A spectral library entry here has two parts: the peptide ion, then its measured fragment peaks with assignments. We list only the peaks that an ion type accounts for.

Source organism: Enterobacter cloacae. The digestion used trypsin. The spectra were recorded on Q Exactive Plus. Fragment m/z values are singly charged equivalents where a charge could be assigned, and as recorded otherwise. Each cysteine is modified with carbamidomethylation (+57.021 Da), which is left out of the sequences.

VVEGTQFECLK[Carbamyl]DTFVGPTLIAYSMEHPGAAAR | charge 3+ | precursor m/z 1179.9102
468.2425 3 b5-H2O+
486.2583 3 b5+
542.3066 43 y6+
596.3049 6 b6-H2O+
614.3156 7 b6+
679.3668 19 y7+
761.3828 6 b7+
808.4064 12 y8+
890.4221 7 b8+
939.4492 13 y9+
1026.4812 33 y10+
1163.5544 6 b10+
1189.5458 39 y11+
1260.5826 68 y12+
1373.6652 38 y13+
1661.7871 4 y30-NH3++
1684.8492 36 y16+
1741.8715 100 y17+
1840.9487 19 y18+
1988.0121 13 y19+
2089.0503 15 y20+
2204.0845 21 y21+
2357.1794 9 y22-H2O+
2375.1938 7 y22+
2648.3137 10 y24+
2760.3306 9 y25-NH3+
2777.3647 6 y25+
2907.3728 5 y26-NH3+
2924.4089 9 y26+
3035.4478 5 y27-NH3+
Est. probability: 0.90

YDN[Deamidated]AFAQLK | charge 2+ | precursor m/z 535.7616
84.0452 7 imm Q-NH3
84.0815 11 imm K-NH3
86.0972 51 imm L/I
101.0714 7 imm Q
120.0812 27 imm F
129.1026 14 y1-H2O+
130.0867 5 y1-NH3+
136.0760 100 imm Y
147.1132 7 y1+
200.1030 3 internal-AQ
219.1132 3 internal-AF
251.1030 19 a2+
260.1978 6 y2+
279.0977 13 b2+
302.0983 4 internal-DN[Deamidated]A
334.1394 5 internal-N[Deamidated]AF
347.1715 5 internal-FAQ
370.2444 3 y3-H2O+
371.2284 5 y3-NH3+
388.2559 4 y3+
394.1251 11 b3+
405.1761 3 internal-N[Deamidated]AFA
459.2941 11 y4+
606.3635 14 y5+
677.3994 10 y6+
792.4273 25 y7+
907.4530 21 y8+
Est. probability: 0.99